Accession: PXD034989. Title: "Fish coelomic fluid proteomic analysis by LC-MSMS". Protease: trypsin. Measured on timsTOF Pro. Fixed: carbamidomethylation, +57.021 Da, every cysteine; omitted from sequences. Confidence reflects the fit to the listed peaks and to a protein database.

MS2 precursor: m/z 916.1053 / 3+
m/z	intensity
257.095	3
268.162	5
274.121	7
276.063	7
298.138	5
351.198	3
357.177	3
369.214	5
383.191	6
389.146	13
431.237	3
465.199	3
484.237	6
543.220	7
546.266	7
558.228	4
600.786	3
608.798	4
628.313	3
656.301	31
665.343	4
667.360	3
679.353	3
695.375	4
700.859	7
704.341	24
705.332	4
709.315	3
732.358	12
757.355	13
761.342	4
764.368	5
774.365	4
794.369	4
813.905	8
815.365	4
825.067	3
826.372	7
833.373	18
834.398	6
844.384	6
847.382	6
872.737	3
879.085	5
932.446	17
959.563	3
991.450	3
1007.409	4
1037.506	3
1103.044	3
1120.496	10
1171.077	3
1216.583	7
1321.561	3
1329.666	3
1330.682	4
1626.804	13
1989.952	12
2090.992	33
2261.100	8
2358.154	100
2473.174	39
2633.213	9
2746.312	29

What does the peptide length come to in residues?
25 amino acid residues.

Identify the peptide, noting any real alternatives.
  ICDPGLTSFEPEALGNLVEGTDFHK 0.99

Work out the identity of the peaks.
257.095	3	unknown
268.162	5	internal PGL
274.121	7	b2
276.063	7	internal CD
298.138	5	internal PEA
351.198	3	unknown
357.177	3	unknown
369.214	5	internal PGLT
383.191	6	internal DPGL
389.146	13	b3
431.237	3	y3
465.199	3	internal TSFE
484.237	6	unknown
543.220	7	b5
546.266	7	y4
558.228	4	unknown
600.786	3	unknown
608.798	4	y11++
628.313	3	a6
656.301	31	b6
665.343	4	y12++
667.360	3	unknown
679.353	3	unknown
695.375	4	unknown
700.859	7	y13++
704.341	24	y6
705.332	4	unknown
709.315	3	unknown
732.358	12	unknown
757.355	13	b7
761.342	4	unknown
764.368	5	unknown
774.365	4	unknown
794.369	4	unknown
813.905	8	y15++
815.365	4	y7-H2O
825.067	3	y23+++
826.372	7	b8-H2O
833.373	18	y7
834.398	6	unknown
844.384	6	b8
847.382	6	unknown
872.737	3	unknown
879.085	5	unknown
932.446	17	y8
959.563	3	unknown
991.450	3	b9
1007.409	4	unknown
1037.506	3	unknown
1103.044	3	unknown
1120.496	10	b10
1171.077	3	y22-NH3++
1216.583	7	y11
1321.561	3	unknown
1329.666	3	y12
1330.682	4	unknown
1626.804	13	y15
1989.952	12	y18
2090.992	33	y19
2261.100	8	y21
2358.154	100	y22
2473.174	39	y23
2633.213	9	y24
2746.312	29	unknown